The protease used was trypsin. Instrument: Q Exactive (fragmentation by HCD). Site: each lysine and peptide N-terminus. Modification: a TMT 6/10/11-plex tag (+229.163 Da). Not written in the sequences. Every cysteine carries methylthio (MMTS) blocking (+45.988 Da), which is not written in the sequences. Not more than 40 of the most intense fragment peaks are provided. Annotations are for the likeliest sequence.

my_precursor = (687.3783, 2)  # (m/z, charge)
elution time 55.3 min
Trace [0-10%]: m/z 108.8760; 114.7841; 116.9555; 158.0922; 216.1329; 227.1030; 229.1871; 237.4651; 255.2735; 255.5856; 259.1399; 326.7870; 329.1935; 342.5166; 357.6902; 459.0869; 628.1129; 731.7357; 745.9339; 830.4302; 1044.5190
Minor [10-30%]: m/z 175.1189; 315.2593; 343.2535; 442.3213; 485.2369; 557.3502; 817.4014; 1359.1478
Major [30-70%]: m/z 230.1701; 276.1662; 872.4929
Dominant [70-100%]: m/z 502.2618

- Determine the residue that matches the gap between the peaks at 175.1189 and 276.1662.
  Subtraction gives 101.0473, which matches the residue mass of threonine (T) (101.0477).

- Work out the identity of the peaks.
  175.12 is y1 +R, 276.17 is y2 +T, 502.26 is y4 +PE, 817.40 is y7 +SLD, 343.25 is b1 +L, 442.32 is b2 +V, 557.35 is b3 +D, 872.49 is b6 +SLD, 158.09 is y1-NH3, 259.14 is y2-NH3, 485.24 is y4-NH3, 315.26 is a1, 227.10 is int. PE, 230.17 is whole tag

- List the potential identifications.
  LVDSLDPETR
Certainty: 99%
Competing matches: n/a

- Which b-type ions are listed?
  b1, b2, b3 and b6.

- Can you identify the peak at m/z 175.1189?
  m/z 175.1189 corresponds to y1, i.e. the last residue (R), charge 1+.